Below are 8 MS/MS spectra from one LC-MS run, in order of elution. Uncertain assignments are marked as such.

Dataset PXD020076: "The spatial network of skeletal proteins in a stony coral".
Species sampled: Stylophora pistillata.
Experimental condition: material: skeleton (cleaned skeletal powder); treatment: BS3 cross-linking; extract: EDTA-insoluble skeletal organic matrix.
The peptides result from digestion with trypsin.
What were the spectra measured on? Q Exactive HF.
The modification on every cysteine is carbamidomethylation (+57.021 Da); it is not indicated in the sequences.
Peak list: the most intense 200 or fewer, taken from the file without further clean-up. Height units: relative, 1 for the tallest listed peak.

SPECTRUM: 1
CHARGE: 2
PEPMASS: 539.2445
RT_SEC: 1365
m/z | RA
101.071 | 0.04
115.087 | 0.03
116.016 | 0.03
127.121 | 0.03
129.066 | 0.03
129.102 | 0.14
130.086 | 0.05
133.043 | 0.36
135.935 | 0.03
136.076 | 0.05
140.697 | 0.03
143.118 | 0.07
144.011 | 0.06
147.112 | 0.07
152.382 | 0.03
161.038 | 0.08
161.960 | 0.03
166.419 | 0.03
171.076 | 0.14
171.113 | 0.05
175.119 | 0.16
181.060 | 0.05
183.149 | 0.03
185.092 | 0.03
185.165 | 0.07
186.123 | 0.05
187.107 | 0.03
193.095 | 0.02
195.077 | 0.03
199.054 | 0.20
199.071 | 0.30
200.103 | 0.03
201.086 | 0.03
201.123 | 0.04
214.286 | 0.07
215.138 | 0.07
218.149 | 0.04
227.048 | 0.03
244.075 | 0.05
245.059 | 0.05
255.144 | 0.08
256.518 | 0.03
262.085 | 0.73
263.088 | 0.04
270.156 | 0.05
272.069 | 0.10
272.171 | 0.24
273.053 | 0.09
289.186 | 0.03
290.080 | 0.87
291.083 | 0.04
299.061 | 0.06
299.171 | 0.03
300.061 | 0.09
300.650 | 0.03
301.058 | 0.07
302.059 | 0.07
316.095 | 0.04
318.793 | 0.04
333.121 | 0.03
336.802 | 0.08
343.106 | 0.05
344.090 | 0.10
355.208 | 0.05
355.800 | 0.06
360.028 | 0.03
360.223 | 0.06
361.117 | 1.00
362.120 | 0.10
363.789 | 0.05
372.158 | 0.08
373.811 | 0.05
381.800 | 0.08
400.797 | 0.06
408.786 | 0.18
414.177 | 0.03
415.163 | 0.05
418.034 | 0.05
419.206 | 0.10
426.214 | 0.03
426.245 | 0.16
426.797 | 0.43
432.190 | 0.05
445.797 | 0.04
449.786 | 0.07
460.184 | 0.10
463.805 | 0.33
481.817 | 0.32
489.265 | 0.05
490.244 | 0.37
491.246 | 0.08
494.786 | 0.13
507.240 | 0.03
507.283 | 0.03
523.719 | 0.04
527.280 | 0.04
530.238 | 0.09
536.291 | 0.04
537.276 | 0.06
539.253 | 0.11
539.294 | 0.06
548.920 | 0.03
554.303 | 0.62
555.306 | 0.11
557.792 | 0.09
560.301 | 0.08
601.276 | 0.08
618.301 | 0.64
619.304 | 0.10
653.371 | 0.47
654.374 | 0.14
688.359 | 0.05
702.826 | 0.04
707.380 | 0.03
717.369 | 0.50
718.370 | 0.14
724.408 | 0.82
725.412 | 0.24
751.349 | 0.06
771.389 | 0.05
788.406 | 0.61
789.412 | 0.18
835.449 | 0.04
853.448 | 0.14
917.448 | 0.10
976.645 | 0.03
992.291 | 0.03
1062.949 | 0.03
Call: none found

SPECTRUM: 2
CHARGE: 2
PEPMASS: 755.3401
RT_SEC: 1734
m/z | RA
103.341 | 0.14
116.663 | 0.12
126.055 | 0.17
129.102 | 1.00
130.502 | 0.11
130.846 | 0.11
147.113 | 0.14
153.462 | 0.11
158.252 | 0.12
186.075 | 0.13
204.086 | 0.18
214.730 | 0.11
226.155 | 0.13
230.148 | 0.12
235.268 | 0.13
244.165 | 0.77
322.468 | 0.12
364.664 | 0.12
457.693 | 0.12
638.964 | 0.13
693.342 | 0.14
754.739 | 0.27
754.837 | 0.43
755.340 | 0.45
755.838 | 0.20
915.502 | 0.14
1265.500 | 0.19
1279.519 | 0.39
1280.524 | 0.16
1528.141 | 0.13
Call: TKDECEQTCLPK at M+1 (fair)
Peak assignments: 129.102 is y1-H2O+; 147.113 is y1+; 226.155 is y2-H2O+; 230.148 is b2+; 244.165 is y2+; 754.837 is p++; 755.340 is p++ M+1; 755.838 is p++ M+2; 1265.500 is b10+; 1279.519 is y10+; 1280.524 is y10+ M+1

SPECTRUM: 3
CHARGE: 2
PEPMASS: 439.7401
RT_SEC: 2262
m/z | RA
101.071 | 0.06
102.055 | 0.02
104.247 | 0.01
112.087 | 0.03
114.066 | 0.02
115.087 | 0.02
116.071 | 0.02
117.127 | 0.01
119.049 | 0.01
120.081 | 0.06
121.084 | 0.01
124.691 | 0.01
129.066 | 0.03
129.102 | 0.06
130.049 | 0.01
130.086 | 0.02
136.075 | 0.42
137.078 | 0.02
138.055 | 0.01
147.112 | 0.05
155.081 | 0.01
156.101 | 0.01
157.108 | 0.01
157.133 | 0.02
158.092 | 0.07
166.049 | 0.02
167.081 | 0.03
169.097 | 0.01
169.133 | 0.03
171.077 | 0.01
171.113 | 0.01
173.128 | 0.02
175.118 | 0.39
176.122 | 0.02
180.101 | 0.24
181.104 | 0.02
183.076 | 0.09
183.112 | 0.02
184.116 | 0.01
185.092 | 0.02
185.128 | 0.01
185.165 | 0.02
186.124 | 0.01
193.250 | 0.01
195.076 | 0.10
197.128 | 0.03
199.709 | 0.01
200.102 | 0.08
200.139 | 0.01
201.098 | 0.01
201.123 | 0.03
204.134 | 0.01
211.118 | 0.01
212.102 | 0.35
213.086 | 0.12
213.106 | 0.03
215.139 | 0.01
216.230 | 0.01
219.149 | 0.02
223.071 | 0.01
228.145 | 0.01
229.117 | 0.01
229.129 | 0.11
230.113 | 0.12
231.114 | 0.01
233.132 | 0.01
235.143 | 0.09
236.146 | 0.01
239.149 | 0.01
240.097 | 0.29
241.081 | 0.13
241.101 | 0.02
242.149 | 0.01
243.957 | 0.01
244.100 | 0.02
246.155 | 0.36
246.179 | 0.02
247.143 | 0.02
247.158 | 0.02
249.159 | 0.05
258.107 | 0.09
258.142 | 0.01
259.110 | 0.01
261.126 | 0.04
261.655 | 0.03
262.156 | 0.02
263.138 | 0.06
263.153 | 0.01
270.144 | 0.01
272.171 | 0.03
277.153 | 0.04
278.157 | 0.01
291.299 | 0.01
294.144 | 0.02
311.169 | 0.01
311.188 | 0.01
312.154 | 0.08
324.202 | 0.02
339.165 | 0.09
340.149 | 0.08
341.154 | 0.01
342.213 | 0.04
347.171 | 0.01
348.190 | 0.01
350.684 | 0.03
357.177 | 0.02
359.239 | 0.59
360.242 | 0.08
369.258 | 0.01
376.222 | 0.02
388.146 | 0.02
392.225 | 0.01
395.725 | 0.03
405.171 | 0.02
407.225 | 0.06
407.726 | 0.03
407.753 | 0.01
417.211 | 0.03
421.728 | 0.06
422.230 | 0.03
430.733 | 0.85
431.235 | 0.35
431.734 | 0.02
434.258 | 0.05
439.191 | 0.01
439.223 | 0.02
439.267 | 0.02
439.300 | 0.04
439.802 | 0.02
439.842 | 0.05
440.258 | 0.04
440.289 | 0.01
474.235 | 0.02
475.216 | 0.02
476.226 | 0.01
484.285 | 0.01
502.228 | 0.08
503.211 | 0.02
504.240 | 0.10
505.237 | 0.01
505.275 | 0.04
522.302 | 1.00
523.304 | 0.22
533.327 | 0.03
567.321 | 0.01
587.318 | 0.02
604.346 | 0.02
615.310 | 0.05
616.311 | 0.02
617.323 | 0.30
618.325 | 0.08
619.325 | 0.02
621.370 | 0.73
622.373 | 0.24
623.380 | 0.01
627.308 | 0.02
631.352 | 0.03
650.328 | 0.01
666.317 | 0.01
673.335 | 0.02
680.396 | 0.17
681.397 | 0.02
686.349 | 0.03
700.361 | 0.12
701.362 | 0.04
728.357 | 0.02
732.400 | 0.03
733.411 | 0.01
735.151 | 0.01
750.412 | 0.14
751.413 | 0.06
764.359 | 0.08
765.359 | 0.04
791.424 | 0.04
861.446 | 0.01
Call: QQ(deam)VYLAR (firm)
Peak assignments: 101.071 is a1+; 112.087 is immonium R-NH3; 136.075 is immonium Y; 137.078 is immonium Y M+1; 157.108 is y1-H2O+; 157.133 is int LA-CO; 158.092 is y1-NH3+; 175.118 is y1+; 176.122 is y1+ M+1; 185.128 is int LA; 201.123 is int Q(deam)V-CO; 228.145 is y2-H2O+; 229.117 is int Q(deam)V; 229.129 is y2-NH3+; 230.113 is a2+; 231.114 is a2+ M+1; 235.143 is int VY-CO; 236.146 is int VY-CO M+1; 240.097 is b2-H2O+; 241.081 is b2-NH3+; 241.101 is b2-H2O+ M+1; 246.155 is y2+; 247.158 is y2+ M+1; 249.159 is int YL-CO; 258.107 is b2+; 259.110 is b2+ M+1; 261.655 is y4++; 262.156 is y4++ M+1; 263.138 is int VY; 277.153 is int YL; 278.157 is int YL M+1; 311.188 is y5++; 339.165 is b3-H2O+; 340.149 is b3-NH3+; 341.154 is b3-NH3+ M+1; 342.213 is y3-NH3+; 348.190 is int YLA; 357.177 is b3+; 359.239 is y3+; 360.242 is y3+ M+1; 376.222 is int VYL; 430.733 is p-H2O++; 431.235 is p-H2O++ M+1; 431.734 is p-H2O++ M+2; 502.228 is b4-H2O+; 503.211 is b4-NH3+; 505.275 is y4-NH3+; 522.302 is y4+; 523.304 is y4+ M+1; 604.346 is y5-NH3+; 615.310 is b5-H2O+; 616.311 is b5-H2O+ M+1; 621.370 is y5+; 622.373 is y5+ M+1; 623.380 is y5+ M+2; 686.349 is b6-H2O+; 750.412 is y6+; 751.413 is y6+ M+1

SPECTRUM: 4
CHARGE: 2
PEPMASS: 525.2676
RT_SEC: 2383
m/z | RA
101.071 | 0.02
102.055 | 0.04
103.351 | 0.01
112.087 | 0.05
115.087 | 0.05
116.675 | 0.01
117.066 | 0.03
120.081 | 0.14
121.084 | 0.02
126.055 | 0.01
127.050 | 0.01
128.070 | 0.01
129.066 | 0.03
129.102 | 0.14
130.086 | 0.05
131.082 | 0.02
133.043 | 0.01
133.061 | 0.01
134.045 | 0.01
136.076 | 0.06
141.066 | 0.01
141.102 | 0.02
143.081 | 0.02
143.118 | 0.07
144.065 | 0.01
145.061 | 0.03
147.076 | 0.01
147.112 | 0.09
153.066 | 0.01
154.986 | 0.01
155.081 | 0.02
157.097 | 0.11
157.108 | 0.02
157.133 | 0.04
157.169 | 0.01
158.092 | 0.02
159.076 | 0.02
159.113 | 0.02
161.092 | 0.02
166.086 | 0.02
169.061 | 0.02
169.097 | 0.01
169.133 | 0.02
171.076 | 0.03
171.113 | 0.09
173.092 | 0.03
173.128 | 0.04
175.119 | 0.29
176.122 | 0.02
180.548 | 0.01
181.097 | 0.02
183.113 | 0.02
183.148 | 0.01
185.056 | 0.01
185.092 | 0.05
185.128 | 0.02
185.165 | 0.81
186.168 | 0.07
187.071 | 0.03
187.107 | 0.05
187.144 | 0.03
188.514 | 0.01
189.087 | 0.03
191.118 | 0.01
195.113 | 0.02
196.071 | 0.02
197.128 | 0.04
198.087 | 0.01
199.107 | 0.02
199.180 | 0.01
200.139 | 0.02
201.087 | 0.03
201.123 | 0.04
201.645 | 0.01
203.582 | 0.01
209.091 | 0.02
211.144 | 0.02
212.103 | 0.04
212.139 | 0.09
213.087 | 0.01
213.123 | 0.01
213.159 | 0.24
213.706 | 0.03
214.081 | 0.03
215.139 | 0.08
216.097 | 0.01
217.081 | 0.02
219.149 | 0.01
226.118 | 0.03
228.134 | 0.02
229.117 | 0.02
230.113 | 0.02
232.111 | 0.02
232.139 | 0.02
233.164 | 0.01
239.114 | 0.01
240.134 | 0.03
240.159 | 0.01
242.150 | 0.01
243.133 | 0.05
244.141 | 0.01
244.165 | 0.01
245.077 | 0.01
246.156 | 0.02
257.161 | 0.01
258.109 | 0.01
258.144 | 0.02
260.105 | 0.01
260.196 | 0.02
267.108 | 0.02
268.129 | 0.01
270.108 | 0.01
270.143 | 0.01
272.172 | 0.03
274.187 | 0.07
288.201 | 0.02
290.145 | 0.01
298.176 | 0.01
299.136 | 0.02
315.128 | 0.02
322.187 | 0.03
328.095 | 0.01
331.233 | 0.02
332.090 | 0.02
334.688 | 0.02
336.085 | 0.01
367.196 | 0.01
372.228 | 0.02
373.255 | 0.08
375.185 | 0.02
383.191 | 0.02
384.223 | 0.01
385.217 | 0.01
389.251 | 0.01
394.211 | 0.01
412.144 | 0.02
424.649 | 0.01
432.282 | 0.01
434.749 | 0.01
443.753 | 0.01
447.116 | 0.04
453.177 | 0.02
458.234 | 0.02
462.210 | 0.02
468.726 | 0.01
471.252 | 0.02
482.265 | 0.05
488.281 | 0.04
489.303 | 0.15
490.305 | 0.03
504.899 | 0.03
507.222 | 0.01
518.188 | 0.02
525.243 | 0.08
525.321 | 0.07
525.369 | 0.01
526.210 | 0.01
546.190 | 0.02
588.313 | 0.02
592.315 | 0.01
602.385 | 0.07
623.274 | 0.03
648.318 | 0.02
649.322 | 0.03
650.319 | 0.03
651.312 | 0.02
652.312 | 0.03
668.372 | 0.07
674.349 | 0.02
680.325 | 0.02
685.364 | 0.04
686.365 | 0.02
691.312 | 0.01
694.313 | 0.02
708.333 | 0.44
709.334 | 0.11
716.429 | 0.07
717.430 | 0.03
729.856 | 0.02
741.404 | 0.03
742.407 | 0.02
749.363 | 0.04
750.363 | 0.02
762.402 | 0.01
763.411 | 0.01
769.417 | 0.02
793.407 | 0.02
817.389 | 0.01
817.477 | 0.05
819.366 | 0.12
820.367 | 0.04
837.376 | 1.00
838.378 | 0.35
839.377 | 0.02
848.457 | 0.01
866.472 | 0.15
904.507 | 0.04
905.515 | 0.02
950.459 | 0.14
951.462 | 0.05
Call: VIEGM(diox)DVVR (tentative) or VLEGM(diox)DVVR (tentative)
Leucine and isoleucine cannot be told apart here.
Peak assignments, assuming the first: 102.055 is immonium E; 112.087 is immonium R-NH3; 157.108 is y1-H2O+; 158.092 is y1-NH3+; 159.076 is int EG-CO; 169.061 is int EG-H2O; 175.119 is y1+; 176.122 is y1+ M+1; 185.165 is a2+; 186.168 is a2+ M+1; 187.071 is int EG; 213.159 is b2+; 215.139 is int IE-CO; 243.133 is int IE; 257.161 is y2-NH3+; 274.187 is y2+; 336.085 is int GM(diox)D; 373.255 is y3+; 471.252 is y4-NH3+; 488.281 is y4+; 651.312 is y5+; 691.312 is y6-NH3+; 708.333 is y6+; 709.334 is y6+ M+1; 819.366 is y7-H2O+; 820.367 is y7-H2O+ M+1; 837.376 is y7+; 838.378 is y7+ M+1; 839.377 is y7+ M+2; 950.459 is y8+; 951.462 is y8+ M+1

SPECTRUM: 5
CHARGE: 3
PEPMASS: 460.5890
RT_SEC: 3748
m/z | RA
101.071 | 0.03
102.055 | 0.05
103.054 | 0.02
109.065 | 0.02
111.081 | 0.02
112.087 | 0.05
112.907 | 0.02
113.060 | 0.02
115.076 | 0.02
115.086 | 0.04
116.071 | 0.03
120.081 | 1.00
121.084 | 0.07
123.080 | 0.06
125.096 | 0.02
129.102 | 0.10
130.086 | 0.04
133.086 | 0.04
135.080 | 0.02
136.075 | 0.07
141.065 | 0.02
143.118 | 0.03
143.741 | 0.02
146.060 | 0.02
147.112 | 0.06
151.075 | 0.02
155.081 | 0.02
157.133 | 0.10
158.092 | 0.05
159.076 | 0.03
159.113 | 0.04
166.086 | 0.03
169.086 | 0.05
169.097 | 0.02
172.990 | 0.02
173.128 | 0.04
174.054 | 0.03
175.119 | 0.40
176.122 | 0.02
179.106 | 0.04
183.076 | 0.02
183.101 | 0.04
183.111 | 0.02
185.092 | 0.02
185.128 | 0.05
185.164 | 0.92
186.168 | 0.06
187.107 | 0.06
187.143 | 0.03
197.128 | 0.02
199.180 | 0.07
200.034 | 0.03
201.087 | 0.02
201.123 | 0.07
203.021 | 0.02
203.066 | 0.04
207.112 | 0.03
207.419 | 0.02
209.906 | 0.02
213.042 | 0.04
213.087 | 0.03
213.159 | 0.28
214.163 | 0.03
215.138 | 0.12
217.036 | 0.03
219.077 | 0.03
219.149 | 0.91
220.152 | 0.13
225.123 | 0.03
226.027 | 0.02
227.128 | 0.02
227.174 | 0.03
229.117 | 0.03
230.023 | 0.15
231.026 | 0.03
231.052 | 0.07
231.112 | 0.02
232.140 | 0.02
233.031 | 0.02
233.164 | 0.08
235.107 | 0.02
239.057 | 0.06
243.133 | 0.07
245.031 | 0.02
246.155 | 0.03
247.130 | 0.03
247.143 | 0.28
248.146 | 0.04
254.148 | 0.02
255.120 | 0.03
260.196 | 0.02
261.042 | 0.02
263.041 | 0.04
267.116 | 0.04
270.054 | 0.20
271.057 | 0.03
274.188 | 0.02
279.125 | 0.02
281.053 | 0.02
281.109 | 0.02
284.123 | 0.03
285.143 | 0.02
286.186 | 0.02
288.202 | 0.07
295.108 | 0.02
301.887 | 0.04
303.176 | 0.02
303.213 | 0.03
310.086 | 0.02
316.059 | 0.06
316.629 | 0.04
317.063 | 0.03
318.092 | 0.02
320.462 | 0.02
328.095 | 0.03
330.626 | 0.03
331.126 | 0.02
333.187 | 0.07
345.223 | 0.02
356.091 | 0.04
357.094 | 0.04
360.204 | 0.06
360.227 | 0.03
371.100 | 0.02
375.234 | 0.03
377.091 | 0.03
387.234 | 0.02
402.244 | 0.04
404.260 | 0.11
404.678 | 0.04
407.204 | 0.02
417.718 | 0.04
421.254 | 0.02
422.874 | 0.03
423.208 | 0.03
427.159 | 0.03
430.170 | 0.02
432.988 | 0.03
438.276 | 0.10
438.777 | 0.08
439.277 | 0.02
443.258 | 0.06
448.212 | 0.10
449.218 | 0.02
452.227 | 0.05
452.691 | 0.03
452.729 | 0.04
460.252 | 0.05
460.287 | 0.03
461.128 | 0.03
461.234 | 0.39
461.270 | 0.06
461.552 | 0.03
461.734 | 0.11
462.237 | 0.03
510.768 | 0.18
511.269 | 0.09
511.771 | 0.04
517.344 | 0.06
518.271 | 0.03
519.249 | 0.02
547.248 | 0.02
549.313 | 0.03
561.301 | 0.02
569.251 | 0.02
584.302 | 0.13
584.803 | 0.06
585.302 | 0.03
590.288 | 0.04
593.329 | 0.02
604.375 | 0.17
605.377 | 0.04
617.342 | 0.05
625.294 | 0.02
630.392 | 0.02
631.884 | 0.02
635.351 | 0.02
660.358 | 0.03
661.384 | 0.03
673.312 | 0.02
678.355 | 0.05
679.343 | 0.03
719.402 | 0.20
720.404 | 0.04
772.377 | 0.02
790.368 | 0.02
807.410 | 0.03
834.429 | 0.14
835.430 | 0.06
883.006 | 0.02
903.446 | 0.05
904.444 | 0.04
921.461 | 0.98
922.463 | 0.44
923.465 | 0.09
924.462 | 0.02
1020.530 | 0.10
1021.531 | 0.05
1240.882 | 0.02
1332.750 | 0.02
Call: LVFVSDDSITKR (fair)
Peak assignments: 112.087 is immonium R-NH3; 120.081 is immonium F; 121.084 is immonium F M+1; 158.092 is y1-NH3+; 159.113 is int VS-CO; 169.097 is int VS-H2O; 173.128 is int SI-CO; 175.119 is y1+; 176.122 is y1+ M+1; 183.111 is int SI-H2O; 185.164 is a2+; 186.168 is a2+ M+1; 187.107 is int VS; 187.143 is int IT-CO; 197.128 is int IT-H2O; 201.123 is int SI; 203.066 is int SD; 213.159 is b2+; 214.163 is b2+ M+1; 215.138 is int IT; 219.149 is int VF-CO; 220.152 is int VF-CO M+1; 247.143 is int VF; 248.146 is int VF M+1; 286.186 is y2-NH3+; 303.213 is y2+; 318.092 is int SDD; 360.204 is y6++; 360.227 is b3+; 387.234 is y3-NH3+; 404.260 is y3+; 417.718 is y7++; 452.227 is y8-H2O++; 452.729 is y8-H2O++ M+1; 510.768 is y9++; 511.269 is y9++ M+1; 511.771 is y9++ M+2; 517.344 is y4+; 584.302 is y10++; 584.803 is y10++ M+1; 585.302 is y10++ M+2; 604.375 is y5+; 605.377 is y5+ M+1; 719.402 is y6+; 720.404 is y6+ M+1; 834.429 is y7+; 835.430 is y7+ M+1; 903.446 is y8-H2O+; 904.444 is y8-H2O+ M+1; 921.461 is y8+; 922.463 is y8+ M+1; 923.465 is y8+ M+2; 924.462 is y8+ M+3; 1020.530 is y9+; 1021.531 is y9+ M+1

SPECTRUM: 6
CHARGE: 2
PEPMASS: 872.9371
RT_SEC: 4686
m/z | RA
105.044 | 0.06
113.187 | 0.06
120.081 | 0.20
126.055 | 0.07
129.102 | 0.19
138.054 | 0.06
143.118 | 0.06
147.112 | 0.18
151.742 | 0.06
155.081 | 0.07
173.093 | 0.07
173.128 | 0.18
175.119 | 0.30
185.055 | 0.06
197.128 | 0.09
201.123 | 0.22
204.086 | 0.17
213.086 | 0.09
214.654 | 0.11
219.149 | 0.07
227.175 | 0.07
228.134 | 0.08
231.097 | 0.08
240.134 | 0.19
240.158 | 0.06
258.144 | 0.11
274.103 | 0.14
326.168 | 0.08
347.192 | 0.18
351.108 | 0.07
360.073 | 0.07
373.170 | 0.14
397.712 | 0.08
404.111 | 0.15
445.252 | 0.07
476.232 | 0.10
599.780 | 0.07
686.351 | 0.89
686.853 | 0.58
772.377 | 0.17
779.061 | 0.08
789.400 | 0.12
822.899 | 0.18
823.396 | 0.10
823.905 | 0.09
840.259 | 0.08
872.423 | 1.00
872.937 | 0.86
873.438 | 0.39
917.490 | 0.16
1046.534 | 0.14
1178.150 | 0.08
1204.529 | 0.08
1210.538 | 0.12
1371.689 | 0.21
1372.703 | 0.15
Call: VTGDPDLEKALEEAEK at M+1 (firm)
Peak assignments: 129.102 is y1-H2O+; 147.112 is y1+; 173.128 is a2+; 201.123 is b2+; 213.086 is int DP; 240.134 is b3-H2O+; 258.144 is b3+; 274.103 is int TGD; 326.168 is int PDL; 347.192 is y3+; 373.170 is b4+; 476.232 is y4+; 686.351 is y12++; 686.853 is y12++ M+1; 772.377 is y14++; 789.400 is y7+; 822.899 is y15++; 823.396 is y15++ M+1; 823.905 is y15++ M+2; 917.490 is y8+; 1046.534 is y9+; 1371.689 is y12+; 1372.703 is y12+ M+1

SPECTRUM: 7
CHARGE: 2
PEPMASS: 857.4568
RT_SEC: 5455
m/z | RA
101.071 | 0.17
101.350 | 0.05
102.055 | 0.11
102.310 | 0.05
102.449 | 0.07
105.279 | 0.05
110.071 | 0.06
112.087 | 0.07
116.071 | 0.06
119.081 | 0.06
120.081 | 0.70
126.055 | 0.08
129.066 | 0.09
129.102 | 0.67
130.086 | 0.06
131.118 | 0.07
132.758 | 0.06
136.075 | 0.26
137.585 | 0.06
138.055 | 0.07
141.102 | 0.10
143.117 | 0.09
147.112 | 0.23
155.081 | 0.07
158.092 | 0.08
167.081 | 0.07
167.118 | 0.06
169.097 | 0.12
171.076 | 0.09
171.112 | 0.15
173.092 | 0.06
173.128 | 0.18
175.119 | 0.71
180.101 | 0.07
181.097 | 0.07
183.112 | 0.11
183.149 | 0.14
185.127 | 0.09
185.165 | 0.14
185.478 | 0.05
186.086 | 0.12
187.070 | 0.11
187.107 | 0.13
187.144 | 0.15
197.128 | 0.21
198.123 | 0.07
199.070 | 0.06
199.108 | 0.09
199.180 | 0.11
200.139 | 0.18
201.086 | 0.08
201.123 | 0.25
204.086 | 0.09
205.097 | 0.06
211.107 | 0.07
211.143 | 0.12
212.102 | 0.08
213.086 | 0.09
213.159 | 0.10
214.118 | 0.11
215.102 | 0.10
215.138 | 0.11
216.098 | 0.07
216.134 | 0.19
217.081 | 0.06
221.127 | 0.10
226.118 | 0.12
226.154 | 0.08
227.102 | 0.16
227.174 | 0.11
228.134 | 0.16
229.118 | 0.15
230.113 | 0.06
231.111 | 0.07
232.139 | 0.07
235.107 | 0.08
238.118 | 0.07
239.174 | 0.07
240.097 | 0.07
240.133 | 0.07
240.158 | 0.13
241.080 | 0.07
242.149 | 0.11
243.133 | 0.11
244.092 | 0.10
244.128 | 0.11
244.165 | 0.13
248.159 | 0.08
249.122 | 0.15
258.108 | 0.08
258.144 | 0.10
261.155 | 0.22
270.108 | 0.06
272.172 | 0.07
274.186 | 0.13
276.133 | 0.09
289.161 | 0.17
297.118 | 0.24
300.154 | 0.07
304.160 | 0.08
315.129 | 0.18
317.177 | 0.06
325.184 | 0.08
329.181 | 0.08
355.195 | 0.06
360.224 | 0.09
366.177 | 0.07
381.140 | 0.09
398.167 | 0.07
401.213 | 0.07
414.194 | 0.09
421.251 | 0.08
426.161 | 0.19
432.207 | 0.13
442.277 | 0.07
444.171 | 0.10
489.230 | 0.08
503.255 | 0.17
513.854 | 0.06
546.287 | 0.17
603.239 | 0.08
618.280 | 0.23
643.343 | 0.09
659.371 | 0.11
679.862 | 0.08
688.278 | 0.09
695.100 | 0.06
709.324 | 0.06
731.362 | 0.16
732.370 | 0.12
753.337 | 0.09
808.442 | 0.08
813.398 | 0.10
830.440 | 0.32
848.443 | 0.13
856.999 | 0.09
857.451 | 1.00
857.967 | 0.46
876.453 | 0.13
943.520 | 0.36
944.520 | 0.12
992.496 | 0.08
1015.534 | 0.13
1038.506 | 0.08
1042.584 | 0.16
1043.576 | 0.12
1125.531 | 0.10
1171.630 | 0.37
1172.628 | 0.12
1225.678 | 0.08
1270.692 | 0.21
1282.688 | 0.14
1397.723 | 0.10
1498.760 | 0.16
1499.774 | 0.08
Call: unknown

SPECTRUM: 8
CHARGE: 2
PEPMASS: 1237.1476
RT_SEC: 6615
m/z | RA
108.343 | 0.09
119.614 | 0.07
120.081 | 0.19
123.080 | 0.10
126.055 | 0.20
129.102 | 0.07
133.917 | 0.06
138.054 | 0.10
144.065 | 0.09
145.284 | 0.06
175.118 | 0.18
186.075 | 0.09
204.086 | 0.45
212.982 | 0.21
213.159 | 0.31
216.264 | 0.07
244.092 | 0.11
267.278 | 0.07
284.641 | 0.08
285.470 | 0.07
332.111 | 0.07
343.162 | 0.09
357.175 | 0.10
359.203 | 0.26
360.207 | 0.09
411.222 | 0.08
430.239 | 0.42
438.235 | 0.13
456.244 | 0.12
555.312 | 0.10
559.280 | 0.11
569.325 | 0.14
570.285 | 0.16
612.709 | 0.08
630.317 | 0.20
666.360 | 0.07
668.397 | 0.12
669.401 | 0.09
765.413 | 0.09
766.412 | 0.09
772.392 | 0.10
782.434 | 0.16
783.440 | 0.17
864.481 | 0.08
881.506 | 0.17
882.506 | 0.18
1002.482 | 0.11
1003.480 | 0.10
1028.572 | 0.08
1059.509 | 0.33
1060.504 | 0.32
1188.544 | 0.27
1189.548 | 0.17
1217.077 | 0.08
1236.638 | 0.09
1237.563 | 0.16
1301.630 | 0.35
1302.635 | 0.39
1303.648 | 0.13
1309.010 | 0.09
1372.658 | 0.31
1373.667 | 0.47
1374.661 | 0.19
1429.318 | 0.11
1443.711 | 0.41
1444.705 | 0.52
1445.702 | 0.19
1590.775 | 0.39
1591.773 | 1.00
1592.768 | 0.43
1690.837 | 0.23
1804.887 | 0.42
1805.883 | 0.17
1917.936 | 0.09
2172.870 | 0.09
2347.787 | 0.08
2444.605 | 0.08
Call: TPKIDLGFVISAYAASATDTFQR at M+1 (tentative)
Peak assignments: 120.081 is immonium F; 175.118 is y1+; 555.312 is b5+; 668.397 is b6+; 669.401 is b6+ M+1; 765.413 is b15-H2O++; 1236.638 is p++; 1804.887 is y17+; 1805.883 is y17+ M+1